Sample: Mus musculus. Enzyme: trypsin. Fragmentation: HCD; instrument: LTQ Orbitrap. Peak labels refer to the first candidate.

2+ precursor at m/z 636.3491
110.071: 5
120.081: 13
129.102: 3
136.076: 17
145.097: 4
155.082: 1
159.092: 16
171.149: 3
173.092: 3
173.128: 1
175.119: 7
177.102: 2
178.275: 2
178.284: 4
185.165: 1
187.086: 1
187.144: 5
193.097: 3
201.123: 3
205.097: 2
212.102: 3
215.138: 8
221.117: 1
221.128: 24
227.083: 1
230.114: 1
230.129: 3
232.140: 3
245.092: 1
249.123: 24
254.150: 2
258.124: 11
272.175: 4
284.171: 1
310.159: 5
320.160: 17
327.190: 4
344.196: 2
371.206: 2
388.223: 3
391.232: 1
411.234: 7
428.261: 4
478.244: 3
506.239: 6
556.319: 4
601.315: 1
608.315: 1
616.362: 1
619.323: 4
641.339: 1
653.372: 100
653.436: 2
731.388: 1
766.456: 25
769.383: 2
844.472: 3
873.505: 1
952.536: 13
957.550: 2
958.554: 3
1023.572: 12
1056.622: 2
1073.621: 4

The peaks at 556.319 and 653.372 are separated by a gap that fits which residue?
They sit 97.053 apart, and that matches proline (P) (residue mass 97.053).

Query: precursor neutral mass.
That works out to 1270.684 Da: (m/z − 1.00728) × 2.

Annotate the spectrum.
y1 at 175.119 | y4 at 428.261 | y6 at 556.319 | y7 at 653.372 | y7++ at 327.190 | y8 at 766.456 | y9 at 952.536 | y10 at 1023.572 | b2 at 249.123 | b3 at 320.160 | b4 at 506.239 | b5 at 619.323 | y4-NH3 at 411.234 | b5-H2O at 601.315 | a2 at 221.128 | a4 at 478.244 | internal-PG at 155.082 | internal-AW-CO at 230.129 | internal-PGV at 254.150 | internal-AW at 258.124 | internal-AWL at 371.206 | imm(F) at 120.081 | imm(W) at 159.092

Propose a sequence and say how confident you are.
TFAWLPGAPGVR (near certain)

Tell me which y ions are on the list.
y1, y4, y6, y7, y8, y9 and y10.

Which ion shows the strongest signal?
m/z 653.372 is assigned as y7, that is, the last 7 residues (PGAPGVR), charge 1+.